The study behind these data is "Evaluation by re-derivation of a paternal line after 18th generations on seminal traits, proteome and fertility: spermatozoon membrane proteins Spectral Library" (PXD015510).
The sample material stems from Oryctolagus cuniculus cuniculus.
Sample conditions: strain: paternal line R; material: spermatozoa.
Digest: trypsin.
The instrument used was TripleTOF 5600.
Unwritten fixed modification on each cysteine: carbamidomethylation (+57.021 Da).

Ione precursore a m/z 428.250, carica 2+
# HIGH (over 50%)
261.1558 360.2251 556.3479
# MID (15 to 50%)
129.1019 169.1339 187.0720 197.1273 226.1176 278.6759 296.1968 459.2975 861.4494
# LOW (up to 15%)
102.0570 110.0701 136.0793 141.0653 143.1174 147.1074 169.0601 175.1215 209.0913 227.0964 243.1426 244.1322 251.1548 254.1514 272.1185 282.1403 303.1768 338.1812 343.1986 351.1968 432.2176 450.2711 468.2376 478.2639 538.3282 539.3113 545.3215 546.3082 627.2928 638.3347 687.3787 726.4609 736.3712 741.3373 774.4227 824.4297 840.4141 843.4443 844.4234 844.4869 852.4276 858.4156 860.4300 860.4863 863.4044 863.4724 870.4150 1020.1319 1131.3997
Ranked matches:
1. EGLPVVNK (very strong)
Explained intensity: 65%
Cleavages seen: 6 of 7
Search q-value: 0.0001
Measured neutral mass: 854.485 Da
Residues whose order the peaks leave open: N7-K8
Marked peaks:
129.1019,y1-H2O
169.0601,b2-H2O
169.1339,int. PV-CO
187.0720,b2
197.1273,int. PV
244.1322,y2-NH3
261.1558,y2
278.6759,y5²⁺
282.1403,b3-H2O
296.1968,int. PVV
343.1986,y3-NH3
360.2251,y3
459.2975,y4
478.2639,b5-H2O
539.3113,y5-NH3
556.3479,y5
726.4609,y7